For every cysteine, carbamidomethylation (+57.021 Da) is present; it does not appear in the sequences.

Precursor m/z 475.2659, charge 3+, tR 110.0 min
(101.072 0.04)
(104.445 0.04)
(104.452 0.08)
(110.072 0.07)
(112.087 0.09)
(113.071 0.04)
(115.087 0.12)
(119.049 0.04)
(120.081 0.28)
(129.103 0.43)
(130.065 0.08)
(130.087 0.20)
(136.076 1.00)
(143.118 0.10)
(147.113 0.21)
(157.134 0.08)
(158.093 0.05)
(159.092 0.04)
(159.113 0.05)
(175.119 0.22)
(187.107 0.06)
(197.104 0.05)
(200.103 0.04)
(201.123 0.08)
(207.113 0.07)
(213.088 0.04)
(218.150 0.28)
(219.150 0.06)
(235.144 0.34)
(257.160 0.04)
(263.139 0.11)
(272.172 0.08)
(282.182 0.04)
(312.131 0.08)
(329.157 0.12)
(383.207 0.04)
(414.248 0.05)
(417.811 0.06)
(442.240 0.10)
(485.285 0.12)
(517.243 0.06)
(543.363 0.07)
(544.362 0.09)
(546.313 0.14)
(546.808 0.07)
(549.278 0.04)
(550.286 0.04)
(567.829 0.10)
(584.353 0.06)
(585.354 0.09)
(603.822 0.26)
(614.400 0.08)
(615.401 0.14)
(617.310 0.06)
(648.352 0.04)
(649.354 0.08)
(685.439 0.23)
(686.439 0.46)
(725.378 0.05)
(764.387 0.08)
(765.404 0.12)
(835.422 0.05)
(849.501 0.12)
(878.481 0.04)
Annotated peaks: y1 147.113, y2 218.150, b3 329.157, b4 442.240, b6 725.378, b9++ 546.313, b10++ 603.822, y1-H2O 129.103, y1-NH3 130.087, y2-NH3 201.123, b3-NH3 312.131, a4 414.248, int(PWLRPD) 765.404, imm(R-NH3) 112.087, imm(W) 159.092
Best candidate: DGRLPWLRPDAK
How sure: 0.99
Calculated mass: 1422.7732 Da
Bond coverage: 6 of 11
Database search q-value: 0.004
Taxon: Bordetella bronchiseptica
Measured neutral mass: 1422.776 Da

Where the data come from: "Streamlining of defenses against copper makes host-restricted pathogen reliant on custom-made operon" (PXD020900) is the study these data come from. Source organism: Bordetella bronchiseptica. Conditions of this sample: material: cells; medium: Stainer-Scholte medium. Proteins were cut into peptides with trypsin. Instrument | Q Exactive.